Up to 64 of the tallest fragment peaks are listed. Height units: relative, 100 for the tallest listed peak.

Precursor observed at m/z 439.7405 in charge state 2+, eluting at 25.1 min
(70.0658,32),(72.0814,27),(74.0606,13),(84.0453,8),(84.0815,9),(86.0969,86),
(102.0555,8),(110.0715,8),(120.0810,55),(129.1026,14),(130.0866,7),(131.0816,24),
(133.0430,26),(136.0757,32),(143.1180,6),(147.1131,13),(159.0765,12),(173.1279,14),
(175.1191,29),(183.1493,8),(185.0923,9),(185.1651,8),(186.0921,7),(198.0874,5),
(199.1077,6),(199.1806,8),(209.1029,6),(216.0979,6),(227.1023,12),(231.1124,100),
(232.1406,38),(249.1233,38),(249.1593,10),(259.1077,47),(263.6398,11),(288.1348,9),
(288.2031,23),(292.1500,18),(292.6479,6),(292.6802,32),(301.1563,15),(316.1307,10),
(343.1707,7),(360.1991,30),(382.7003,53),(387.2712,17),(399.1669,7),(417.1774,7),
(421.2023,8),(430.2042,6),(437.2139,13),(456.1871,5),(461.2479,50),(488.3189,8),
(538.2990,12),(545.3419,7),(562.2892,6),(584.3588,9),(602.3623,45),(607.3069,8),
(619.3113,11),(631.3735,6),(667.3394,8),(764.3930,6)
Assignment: EFGGTVIR (prob. 99%)
Calculated mass: 877.4658 Da
Backbone bonds with an ion: 6 of 7
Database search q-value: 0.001
From protein: GMP synthase (glutamine-hydrolyzing) (PSYICH_LOCUS12116, A0A9P0D1R1)
Residues: 107-114
Measured neutral mass: 877.466 Da
Residues the ladder does not order: E1-F2
Peak assignments:
  72.0814 imm V
  74.0606 imm T
  84.0453 imm E-H2O
  86.0969 imm L/I
  102.0555 a1
  120.0810 imm F
  175.1191 y1
  198.0874 internal-GGT-H2O
  216.0979 internal-GGT
  249.1233 a2
  259.1077 b2-H2O
  288.2031 y2
  292.6802 y6-H2O^2
  316.1307 b3-H2O
  387.2712 y3
  488.3189 y4
  545.3419 y5
  602.3623 y6

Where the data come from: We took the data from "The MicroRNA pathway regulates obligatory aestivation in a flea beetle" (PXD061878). The sample was sourced from Psylliodes chrysocephalus. Recorded for this sample: material: whole body, adult females (pool of 4). Enzyme: trypsin. These are HCD spectra acquired on Q Exactive.